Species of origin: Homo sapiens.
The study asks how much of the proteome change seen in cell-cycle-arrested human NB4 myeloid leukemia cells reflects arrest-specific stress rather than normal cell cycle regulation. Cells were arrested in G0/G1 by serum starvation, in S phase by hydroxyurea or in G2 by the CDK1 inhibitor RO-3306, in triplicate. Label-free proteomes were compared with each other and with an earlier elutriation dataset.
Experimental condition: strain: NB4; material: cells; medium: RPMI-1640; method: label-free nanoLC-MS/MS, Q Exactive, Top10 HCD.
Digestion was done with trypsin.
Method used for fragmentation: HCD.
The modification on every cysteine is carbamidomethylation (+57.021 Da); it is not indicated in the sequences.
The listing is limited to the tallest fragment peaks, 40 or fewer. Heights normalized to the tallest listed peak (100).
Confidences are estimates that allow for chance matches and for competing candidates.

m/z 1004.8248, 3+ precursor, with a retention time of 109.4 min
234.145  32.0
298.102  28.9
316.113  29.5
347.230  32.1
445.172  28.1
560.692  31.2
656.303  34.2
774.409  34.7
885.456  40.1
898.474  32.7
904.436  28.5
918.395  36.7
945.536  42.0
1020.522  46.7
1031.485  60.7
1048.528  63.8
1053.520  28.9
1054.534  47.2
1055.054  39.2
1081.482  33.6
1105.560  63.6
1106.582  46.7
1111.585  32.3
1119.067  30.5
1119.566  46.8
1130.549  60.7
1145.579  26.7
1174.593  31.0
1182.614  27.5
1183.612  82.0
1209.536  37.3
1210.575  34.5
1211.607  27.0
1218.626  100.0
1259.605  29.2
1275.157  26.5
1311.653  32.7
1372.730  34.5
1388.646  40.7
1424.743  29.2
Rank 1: EADFLAQEAQLLEELEASHITEQQLR picked at isotope +1
Chance of being right: 70%
Other candidates: EADFLAQEAQ(deam)LLEELEASHITEQQLR [15%]
Deamidation and a 13C precursor both add about 1 Da.
Protein match: Centrosome-associated protein CEP250 (CEP250, Q9BV73)
Protein positions: 1114-1139
Organism: Homo sapiens
Assigned peaks (first sequence): {"y21^2": 1218.626, "y10 13C": 1183.612, "y18^2": 1054.534, "b20^2": 1119.566, "y6": 774.409, "y11": 1311.653, "y15^2": 898.474, "y9": 1111.585, "y20-NH3^2": 1174.593, "y19^2": 1119.067, "b3": 316.113, "y12": 1424.743, "b3-H2O": 298.102, "b4-H2O": 445.172, "y10": 1182.614, "y22^2": 1275.157}